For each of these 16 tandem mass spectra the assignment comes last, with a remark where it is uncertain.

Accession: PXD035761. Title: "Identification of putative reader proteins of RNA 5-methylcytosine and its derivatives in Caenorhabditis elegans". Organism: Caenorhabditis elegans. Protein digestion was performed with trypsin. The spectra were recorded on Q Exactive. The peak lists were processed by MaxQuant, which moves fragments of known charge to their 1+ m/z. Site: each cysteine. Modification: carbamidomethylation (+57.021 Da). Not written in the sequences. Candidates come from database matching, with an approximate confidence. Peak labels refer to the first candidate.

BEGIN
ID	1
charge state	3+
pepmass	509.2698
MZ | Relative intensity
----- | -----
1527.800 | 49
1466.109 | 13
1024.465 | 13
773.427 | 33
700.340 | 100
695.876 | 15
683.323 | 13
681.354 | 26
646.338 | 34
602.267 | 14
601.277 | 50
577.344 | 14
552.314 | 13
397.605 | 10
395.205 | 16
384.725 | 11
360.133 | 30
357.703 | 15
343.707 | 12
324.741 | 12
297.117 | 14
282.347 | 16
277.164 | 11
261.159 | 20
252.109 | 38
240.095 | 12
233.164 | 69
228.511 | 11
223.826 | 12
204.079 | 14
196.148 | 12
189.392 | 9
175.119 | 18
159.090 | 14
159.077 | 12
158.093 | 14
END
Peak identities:
175.119  y1
552.314  y4
681.354  y5
577.344  b5
357.703  b6(2+)
158.093  y1-NH3
Candidate peptides:
1. [Gln->pyro-Glu]-QVRPIHMETYIR, probability 0.90
Error: +0.3 ppm
Protein match: Lipid droplet localized protein (ldp-1, Q9GZE9)
Protein's organism: Caenorhabditis elegans

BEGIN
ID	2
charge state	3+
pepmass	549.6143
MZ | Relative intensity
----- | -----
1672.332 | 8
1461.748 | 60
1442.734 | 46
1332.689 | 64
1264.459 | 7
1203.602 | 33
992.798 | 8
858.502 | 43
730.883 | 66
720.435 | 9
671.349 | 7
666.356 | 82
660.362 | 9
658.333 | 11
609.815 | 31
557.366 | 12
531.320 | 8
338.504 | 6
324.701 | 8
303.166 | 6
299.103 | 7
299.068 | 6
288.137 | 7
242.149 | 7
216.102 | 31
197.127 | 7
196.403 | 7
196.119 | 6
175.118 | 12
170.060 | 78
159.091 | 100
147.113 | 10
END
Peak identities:
147.113  y1
531.320  y4
660.362  y5
609.815  y9(2+)
666.356  y10(2+)
730.883  y11(2+)
1442.734  y11-H2O
288.137  a2
159.091  immonium W
Candidate peptides:
1. WELDRTWEVERK, probability 0.99
Error: -0.1 ppm
Protein match: Cathepsin F (tag-196, O16454)
Protein's organism: Caenorhabditis elegans

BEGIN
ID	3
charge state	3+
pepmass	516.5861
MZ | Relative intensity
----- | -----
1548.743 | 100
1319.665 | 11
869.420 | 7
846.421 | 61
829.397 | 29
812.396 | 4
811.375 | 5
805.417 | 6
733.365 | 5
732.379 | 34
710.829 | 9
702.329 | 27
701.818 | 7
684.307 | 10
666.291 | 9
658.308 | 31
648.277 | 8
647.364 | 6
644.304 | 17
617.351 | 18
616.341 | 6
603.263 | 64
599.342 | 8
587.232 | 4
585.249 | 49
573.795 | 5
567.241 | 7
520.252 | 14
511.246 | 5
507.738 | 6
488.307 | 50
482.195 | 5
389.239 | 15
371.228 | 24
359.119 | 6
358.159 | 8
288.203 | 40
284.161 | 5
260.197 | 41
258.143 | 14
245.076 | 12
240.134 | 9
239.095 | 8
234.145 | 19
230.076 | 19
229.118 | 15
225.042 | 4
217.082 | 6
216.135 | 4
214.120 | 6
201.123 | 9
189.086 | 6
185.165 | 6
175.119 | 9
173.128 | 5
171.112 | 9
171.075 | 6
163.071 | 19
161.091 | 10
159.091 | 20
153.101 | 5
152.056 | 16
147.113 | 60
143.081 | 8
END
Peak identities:
147.113  y1
260.197  y2
389.239  y3
488.307  y4
617.351  y5
732.379  y6
846.421  y7
258.143  b2
603.263  b5
702.329  b6
371.228  y3-H2O
599.342  y5-H2O
829.397  y7-NH3
701.818  y12-NH3(2+)
240.134  b2-H2O
585.249  b5-H2O
189.086  internal ES-CO
201.123  internal EV-CO
214.120  internal VN
217.082  internal ES
229.118  internal EV
230.076  internal ND
245.076  internal DE
358.159  internal EVE
359.119  internal NDE
Candidate peptides:
1. KEEESVNDEVELK, probability 0.99
Error: +0.1 ppm
Protein match: WW domain-containing protein ZK1098.1 (prp-40, P34600)
Protein's organism: Caenorhabditis elegans

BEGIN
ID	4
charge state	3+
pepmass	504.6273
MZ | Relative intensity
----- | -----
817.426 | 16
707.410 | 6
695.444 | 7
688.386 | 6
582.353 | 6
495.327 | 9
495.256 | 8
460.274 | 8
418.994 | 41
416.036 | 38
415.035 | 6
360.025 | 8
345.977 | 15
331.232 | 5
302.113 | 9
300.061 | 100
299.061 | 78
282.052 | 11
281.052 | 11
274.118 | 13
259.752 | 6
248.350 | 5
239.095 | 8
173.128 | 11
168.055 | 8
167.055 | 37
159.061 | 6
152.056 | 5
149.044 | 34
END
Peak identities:
331.232  y3
460.274  y4
688.386  y6
817.426  y7
495.327  b5
582.353  b6
695.444  b7
Candidate peptides:
1. KPIGVSLEDLEALK, probability 0.90
Error: -0.4 ppm
Protein match: Major sperm protein (tag-267, Q23205)
Protein's organism: Caenorhabditis elegans

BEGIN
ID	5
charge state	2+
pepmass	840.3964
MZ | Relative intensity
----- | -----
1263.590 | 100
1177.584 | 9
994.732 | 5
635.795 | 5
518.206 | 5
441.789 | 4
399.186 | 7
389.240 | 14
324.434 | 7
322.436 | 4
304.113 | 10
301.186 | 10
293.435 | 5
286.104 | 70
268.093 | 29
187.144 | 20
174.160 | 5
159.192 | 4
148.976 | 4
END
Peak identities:
389.240  y3
1263.590  y11
304.113  b3
286.104  b3-H2O
399.186  b4-H2O
Candidate peptides:
1. DSTISDDDIDTILEK, probability 0.60

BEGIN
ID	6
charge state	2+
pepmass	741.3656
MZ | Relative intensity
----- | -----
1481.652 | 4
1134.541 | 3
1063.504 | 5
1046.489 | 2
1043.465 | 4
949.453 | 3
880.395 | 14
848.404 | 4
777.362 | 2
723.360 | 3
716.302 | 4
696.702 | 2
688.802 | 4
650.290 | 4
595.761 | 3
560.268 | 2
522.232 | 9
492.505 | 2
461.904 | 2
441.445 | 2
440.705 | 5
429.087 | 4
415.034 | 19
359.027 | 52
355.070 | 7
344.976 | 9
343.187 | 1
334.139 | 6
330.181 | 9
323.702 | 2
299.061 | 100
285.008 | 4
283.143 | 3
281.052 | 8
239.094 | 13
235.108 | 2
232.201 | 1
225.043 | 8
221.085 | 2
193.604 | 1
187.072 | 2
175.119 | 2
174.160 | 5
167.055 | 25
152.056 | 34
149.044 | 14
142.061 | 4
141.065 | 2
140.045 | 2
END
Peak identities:
175.119  y1
777.362  y7
848.404  y8
949.453  y9
1063.504  y10
1134.541  y11
235.108  b2
1046.489  y10-NH3
330.181  b3-H2O
Candidate peptides:
1. FSLANTAISDSEAR, probability 0.90
Error: +0.6 ppm
Protein match: Tropomodulin (unc-94, O01479)
Protein's organism: Caenorhabditis elegans

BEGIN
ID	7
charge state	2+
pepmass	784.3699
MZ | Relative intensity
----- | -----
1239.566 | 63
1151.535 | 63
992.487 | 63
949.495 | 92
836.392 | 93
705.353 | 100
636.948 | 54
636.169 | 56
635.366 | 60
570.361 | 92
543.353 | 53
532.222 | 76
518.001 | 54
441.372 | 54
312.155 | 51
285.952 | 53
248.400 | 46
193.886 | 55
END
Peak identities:
705.353  y6
836.392  y7
1151.535  y10
532.222  b5
312.155  b3-H2O
Candidate peptides:
1. ESISDSLMSEVTNR, probability 0.90
Error: +3.6 ppm
Protein match: ShKT domain-containing protein (tyr-2, Q9XUS8)
Protein's organism: Caenorhabditis elegans

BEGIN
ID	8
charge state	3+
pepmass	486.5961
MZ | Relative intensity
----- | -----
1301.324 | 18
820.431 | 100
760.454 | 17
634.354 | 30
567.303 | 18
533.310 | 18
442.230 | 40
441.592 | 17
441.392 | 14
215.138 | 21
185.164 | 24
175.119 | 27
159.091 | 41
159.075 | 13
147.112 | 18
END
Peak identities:
175.119  y1
533.310  y5
634.354  y6
820.431  y7
442.230  b4
159.075  internal TG
215.138  internal TI
159.091  immonium W
Candidate peptides:
1. VEVNPVWTGTISR, probability 0.90
Error: -0.7 ppm
Protein match: rRNA biogenesis protein RRP5 (let-716, Q18038)
Protein's organism: Caenorhabditis elegans

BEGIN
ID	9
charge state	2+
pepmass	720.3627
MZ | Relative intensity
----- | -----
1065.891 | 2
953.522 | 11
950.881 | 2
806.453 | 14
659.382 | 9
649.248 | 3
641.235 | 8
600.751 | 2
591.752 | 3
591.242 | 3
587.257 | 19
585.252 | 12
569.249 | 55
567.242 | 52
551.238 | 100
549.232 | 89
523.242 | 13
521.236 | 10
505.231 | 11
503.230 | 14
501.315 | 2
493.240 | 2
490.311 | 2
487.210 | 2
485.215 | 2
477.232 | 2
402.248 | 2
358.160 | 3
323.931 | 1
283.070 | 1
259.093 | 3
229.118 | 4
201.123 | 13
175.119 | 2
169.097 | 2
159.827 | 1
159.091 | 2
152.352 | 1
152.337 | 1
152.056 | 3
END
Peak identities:
175.119  y1
402.248  y4
501.315  y5
659.382  y7
806.453  y8
953.522  y9
229.118  b2
358.160  b3
487.210  b4
201.123  a2
Candidate peptides:
1. DLEEFFSAVGAVR, probability 0.90
Error: +1.1 ppm
Protein match: RRM domain-containing protein (rbm-39, Q9N368)
Protein's organism: Caenorhabditis elegans

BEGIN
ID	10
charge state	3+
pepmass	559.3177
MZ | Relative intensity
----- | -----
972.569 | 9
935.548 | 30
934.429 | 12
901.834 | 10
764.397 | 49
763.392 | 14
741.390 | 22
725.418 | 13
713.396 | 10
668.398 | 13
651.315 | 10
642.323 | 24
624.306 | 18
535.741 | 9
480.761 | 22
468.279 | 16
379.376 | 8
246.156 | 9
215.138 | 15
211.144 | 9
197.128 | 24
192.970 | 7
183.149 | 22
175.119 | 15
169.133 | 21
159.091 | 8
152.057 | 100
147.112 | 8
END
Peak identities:
147.112  y1
668.398  y6
725.418  y7
935.548  y9
468.279  y9(2+)
642.323  b6
741.390  b7
624.306  b6-H2O
713.396  a7
Candidate peptides:
1. RAPESTVPIGPPVEVK, probability 0.90
Error: +0.5 ppm
Protein match: NOmpA Homolog (Drosophila nompA: no mechanoreceptor potential A) (noah-1, Q8T3B7)
Protein's organism: Caenorhabditis elegans

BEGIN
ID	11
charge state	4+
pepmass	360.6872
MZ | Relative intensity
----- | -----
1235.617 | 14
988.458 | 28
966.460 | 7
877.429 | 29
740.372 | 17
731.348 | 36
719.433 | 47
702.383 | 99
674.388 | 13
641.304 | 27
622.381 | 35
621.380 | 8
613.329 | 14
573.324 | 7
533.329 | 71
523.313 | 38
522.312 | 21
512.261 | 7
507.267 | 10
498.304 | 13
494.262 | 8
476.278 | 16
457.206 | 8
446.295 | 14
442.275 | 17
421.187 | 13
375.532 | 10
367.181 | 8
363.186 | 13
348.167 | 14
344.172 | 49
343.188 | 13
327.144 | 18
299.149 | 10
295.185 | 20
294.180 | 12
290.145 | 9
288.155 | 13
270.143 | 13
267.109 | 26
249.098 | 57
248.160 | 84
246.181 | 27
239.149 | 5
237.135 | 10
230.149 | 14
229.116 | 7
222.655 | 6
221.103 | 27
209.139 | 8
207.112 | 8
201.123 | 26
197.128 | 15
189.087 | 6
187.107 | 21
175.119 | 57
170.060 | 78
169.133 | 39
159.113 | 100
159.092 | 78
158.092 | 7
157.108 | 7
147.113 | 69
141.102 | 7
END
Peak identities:
147.113  y1
248.160  y2
363.186  y3
613.329  y5
494.262  y8(2+)
375.532  y9(3+)
187.107  b2
230.149  y2-H2O
1235.617  y10-H2O
159.113  a2
288.155  a3
512.261  internal HVFQ
Candidate peptides:
1. SVEHVFQHLDTK, probability 0.99
Error: -0.5 ppm

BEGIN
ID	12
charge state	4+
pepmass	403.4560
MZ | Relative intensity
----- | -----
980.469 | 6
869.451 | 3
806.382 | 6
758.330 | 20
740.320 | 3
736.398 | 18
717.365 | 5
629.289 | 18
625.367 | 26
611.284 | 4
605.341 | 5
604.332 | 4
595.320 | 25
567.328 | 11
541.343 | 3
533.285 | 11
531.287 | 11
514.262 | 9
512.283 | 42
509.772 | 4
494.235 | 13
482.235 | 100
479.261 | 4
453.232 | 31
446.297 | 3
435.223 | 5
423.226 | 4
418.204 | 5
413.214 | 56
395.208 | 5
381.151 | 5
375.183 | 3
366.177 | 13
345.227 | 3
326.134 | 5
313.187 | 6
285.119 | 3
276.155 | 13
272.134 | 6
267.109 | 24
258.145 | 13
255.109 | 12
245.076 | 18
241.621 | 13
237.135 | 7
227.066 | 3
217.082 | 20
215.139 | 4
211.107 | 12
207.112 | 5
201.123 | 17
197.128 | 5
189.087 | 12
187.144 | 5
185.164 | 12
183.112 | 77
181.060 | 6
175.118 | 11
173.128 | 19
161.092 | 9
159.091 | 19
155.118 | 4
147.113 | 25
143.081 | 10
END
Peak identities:
147.113  y1
276.155  y2
413.214  y3
207.112  y3(2+)
512.283  y4
625.367  y5
313.187  y5(2+)
435.223  y7(2+)
423.226  y10(3+)
258.145  y2-H2O
395.208  y3-H2O
736.398  y6-H2O
980.469  y8-H2O
211.107  b2-H2O
326.134  b3-H2O
482.235  b4-H2O
241.621  b4-H2O(2+)
595.320  b5-H2O
201.123  a2
217.082  internal ED-CO
227.066  internal ED-H2O
237.135  internal VH
245.076  internal ED
267.109  internal HE
272.134  internal DR
366.177  internal VHE
479.261  internal ELVH
514.262  internal DRLE
Candidate peptides:
1. EVDRLEDELVHEK, probability 0.99
Error: +0.1 ppm
Protein match: Tropomyosin isoforms a/b/d/f (lev-11, Q22866)
Protein's organism: Caenorhabditis elegans

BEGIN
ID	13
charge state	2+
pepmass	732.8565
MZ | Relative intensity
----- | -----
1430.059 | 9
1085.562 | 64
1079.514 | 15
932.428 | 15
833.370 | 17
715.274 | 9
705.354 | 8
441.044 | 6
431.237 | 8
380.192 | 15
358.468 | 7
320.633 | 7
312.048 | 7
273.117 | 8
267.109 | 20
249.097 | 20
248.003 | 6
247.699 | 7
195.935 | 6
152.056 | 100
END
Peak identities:
431.237  y3
833.370  y7
932.428  y8
1079.514  y9
273.117  b3
Candidate peptides:
1. GSQLFVEGTDQQR, probability 0.90
Error: -1.4 ppm
Protein match: Protein FAM91A1 (CELE_F33H2.2, O62219)
Protein's organism: Caenorhabditis elegans

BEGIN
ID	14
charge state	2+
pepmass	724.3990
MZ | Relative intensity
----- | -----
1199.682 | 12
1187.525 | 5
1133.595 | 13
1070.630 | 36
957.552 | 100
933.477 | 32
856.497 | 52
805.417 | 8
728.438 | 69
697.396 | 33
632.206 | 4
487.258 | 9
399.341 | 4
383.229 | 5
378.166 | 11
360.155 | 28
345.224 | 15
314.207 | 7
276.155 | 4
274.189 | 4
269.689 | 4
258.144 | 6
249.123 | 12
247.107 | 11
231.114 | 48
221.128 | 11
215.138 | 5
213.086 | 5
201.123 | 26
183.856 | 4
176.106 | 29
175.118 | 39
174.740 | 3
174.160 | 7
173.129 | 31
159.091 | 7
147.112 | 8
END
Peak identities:
175.118  y1
274.189  y2
345.224  y3
728.438  y7
856.497  y8
957.552  y9
1070.630  y10
1199.682  y11
249.123  b2
378.166  b3
231.114  b2-H2O
360.155  b3-H2O
221.128  a2
215.138  internal LT
Candidate peptides:
1. FTELTQGNVIAVR, probability 0.99
Error: +0.3 ppm
Protein match: Sodium/potassium-transporting ATPase subunit alpha (eat-6, Q27461)
Protein's organism: Caenorhabditis elegans

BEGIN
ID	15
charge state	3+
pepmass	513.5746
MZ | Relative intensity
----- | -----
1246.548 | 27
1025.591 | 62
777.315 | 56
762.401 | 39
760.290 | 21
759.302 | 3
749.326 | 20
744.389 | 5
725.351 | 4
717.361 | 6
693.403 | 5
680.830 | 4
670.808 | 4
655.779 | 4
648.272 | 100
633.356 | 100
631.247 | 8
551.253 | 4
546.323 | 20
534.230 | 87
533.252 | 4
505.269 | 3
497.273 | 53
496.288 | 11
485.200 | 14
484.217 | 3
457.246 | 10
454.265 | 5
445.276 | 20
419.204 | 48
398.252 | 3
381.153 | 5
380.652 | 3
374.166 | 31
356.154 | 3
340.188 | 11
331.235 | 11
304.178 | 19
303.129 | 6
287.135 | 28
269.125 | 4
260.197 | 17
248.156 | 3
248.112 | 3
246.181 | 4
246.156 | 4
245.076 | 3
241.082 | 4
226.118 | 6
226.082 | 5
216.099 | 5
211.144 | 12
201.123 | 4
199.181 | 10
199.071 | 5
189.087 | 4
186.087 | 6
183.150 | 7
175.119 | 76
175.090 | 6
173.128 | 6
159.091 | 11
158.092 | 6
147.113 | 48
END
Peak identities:
147.113  y1
260.197  y2
331.235  y3
445.276  y4
546.323  y5
633.356  y6
762.401  y7
304.178  b2
419.204  b3
534.230  b4
648.272  b5
777.315  b6
744.389  y7-H2O
631.247  b5-NH3
759.302  b6-H2O
760.290  b6-NH3
380.652  b6-NH3(2+)
749.326  a6
158.092  internal NA-CO
186.087  internal NA
189.087  internal ST
216.099  internal TN
269.125  internal TNA-H2O
287.135  internal TNA
303.129  internal STN
374.166  internal STNA
Candidate peptides:
1. RFDDNEESTNAIK, probability 0.99
Error: +0.7 ppm
Protein match: Nop domain-containing protein (nol-58, O45012)
Protein's organism: Caenorhabditis elegans

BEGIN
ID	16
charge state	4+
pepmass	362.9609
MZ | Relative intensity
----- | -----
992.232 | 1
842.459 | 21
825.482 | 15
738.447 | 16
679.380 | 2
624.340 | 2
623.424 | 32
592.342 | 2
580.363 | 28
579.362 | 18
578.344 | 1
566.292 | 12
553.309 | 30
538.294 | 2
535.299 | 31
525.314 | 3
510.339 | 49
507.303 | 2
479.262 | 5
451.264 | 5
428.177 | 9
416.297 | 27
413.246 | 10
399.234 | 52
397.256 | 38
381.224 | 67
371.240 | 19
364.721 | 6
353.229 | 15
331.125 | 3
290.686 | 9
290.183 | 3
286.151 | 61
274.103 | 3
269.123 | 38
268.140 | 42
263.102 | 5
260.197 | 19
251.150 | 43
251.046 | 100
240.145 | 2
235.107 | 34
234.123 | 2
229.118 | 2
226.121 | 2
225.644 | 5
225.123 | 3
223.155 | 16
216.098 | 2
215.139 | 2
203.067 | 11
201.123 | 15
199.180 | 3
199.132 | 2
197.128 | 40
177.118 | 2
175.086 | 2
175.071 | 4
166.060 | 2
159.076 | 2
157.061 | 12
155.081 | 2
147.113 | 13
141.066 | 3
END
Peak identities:
147.113  y1
260.197  y2
397.256  y3
199.132  y3(2+)
510.339  y4
623.424  y5
738.447  y6
825.482  y7
413.246  y7(2+)
286.151  b2
399.234  b3
553.309  b5
624.340  b6
268.140  b2-H2O
269.123  b2-NH3
381.224  b3-H2O
479.262  b4-NH3
535.299  b5-H2O
371.240  a3
525.314  a5
141.066  internal AS-H2O
155.081  internal PG
159.076  internal AS
175.071  internal SD-CO
201.123  internal DI-CO
203.067  internal SD
216.098  internal GAS
223.155  internal IH-CO
226.121  internal PGA
229.118  internal DI
251.150  internal IH
274.103  internal ASD
331.125  internal GASD
428.177  internal PGASD
Candidate peptides:
1. ERLPGASDIIHIK, probability 0.99
Error: -0.2 ppm
Protein match: Small ribosomal subunit protein eS4 (rps-4, Q9N3X2)
Protein's organism: Caenorhabditis elegans